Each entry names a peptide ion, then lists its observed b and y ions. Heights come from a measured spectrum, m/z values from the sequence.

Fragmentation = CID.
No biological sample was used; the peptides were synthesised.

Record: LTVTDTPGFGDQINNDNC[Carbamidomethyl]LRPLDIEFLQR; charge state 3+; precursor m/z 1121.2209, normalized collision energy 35
(530.282, 2) <b5>
(563.330, 2) <y4>
(631.330, 5) <b6>
(643.864, 2) <y10²⁺>
(700.406, 2) <y11²⁺>
(780.422, 2) <y12²⁺>
(805.457, 6) <y6>
(837.443, 7) <y13²⁺>
(894.957, 4) <y14²⁺>
(932.472, 4) <b9>
(951.978, 2) <y15²⁺>
(1009.000, 14) <y16²⁺>
(1033.568, 3) <y8>
(1065.542, 4) <y17²⁺>
(1104.521, 4) <b11>
(1129.571, 4) <y18²⁺>
(1130.620, 6) <y9>
(1165.047, 2) <b21²⁺>
(1187.084, 4) <y19²⁺>
(1215.595, 21) <y20²⁺>
(1289.129, 6) <y21²⁺>
(1317.640, 10) <y22²⁺>
(1345.663, 2) <b13>
(1366.167, 100) <y23²⁺>
(1399.806, 1) <y11>
(1416.690, 22) <y24²⁺>
(1474.204, 12) <y25²⁺>
(1524.728, 12) <y26²⁺>

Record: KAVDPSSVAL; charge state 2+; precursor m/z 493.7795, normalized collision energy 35
(203.139, 22) <y2>
(299.208, 7) <b3>
(302.207, 2) <y3>
(392.714, 15) <b8²⁺>
(414.235, 20) <b4>
(428.232, 100) <b9²⁺>
(476.271, 4) <y5>
(573.324, 12) <y6>
(598.320, 2) <b6>
(685.352, 5) <b7>
(688.351, 7) <y7>
(784.420, 51) <b8>
(855.457, 45) <b9>

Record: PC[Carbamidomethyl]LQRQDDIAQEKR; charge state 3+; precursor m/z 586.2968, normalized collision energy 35
(175.119, 8) <y1>
(258.091, 14) <b2>
(280.661, 3) <y4²⁺>
(303.214, 37) <y2>
(316.180, 10) <y5²⁺>
(328.171, 3) <b5²⁺>
(371.175, 5) <b3>
(372.722, 35) <y6²⁺>
(392.200, 4) <b6²⁺>
(430.235, 14) <y7²⁺>
(432.257, 9) <y3>
(449.714, 31) <b7²⁺>
(487.749, 2) <y8²⁺>
(499.233, 10) <b4>
(507.227, 59) <b8²⁺>
(551.778, 5) <y9²⁺>
(560.315, 29) <y4>
(563.769, 20) <b9²⁺>
(599.288, 7) <b10²⁺>
(629.829, 11) <y10²⁺>
(631.352, 47) <y5>
(655.334, 9) <b5>
(663.317, 14) <b11²⁺>
(693.858, 24) <y11²⁺>
(727.838, 47) <b12²⁺>
(744.436, 23) <y6>
(750.400, 100) <y12²⁺>
(783.393, 6) <b6>
(791.886, 11) <b13²⁺>
(830.415, 67) <y13²⁺>
(859.463, 16) <y7>
(898.420, 10) <b7>
(974.490, 2) <y8>
(1013.447, 22) <b8>
(1126.531, 7) <b9>
(1197.568, 5) <b10>
(1325.627, 2) <b11>

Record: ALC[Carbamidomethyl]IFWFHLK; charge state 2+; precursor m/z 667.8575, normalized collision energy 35
(260.197, 11) <y2>
(345.159, 33) <b3>
(365.705, 3) <y5²⁺>
(397.256, 19) <y3>
(439.240, 17) <y6²⁺>
(458.243, 17) <b4>
(495.782, 6) <y7²⁺>
(538.263, 6) <b8²⁺>
(544.324, 36) <y4>
(575.797, 81) <y8²⁺>
(594.805, 8) <b9²⁺>
(605.312, 17) <b5>
(632.339, 17) <y9²⁺>
(730.404, 50) <y5>
(791.391, 17) <b6>
(877.472, 100) <y6>
(938.459, 8) <b7>
(990.556, 53) <y7>
(1075.518, 19) <b8>
(1150.587, 25) <y8>
(1188.602, 17) <b9>

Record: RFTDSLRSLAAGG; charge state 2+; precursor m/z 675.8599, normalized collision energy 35
(304.177, 2) <b2>
(388.219, 2) <y5>
(405.224, 3) <b3>
(416.238, 1) <y9²⁺>
(438.738, 6) <b7²⁺>
(473.751, 8) <y10²⁺>
(475.251, 2) <y6>
(482.254, 4) <b8²⁺>
(520.251, 75) <b4>
(524.275, 3) <y11²⁺>
(538.796, 4) <b9²⁺>
(574.315, 5) <b10²⁺>
(607.283, 3) <b5>
(609.833, 6) <b11²⁺>
(631.352, 5) <y7>
(638.344, 7) <b12²⁺>
(720.367, 4) <b6>
(744.436, 3) <y8>
(831.468, 100) <y9>
(876.469, 4) <b7>
(946.495, 9) <y10>
(1047.543, 7) <y11>
(1194.611, 10) <y12>

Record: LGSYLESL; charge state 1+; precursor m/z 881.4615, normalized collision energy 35
(348.177, 2) <y3>
(421.208, 30) <b4>
(461.261, 17) <y4>
(534.292, 51) <b5>
(624.324, 14) <y5>
(663.335, 100) <b6>
(711.356, 18) <y6>
(750.367, 61) <b7>
(768.377, 10) <y7>

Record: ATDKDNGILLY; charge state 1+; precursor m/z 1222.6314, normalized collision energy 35
(416.214, 2) <b4>
(521.333, 1) <y4>
(531.241, 8) <b5>
(645.284, 6) <b6>
(692.398, 1) <y6>
(702.305, 4) <b7>
(807.425, 1) <y7>
(815.389, 30) <b8>
(928.473, 39) <b9>
(935.520, 8) <y8>
(1041.557, 100) <b10>
(1050.547, 4) <y9>

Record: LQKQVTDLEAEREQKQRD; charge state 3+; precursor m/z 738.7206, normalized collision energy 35
(242.150, 4) <b2>
(370.245, 1) <b3>
(480.254, 5) <y7²⁺>
(498.303, 6) <b4>
(580.294, 9) <y9²⁺>
(597.372, 3) <b5>
(644.816, 3) <y10²⁺>
(674.358, 2) <y5>
(698.420, 2) <b6>
(701.358, 37) <y11²⁺>
(758.871, 6) <y12²⁺>
(809.395, 36) <y13²⁺>
(813.446, 4) <b7>
(858.929, 48) <y14²⁺>
(922.958, 77) <y15²⁺>
(987.006, 100) <y16²⁺>
(1051.035, 1) <y17²⁺>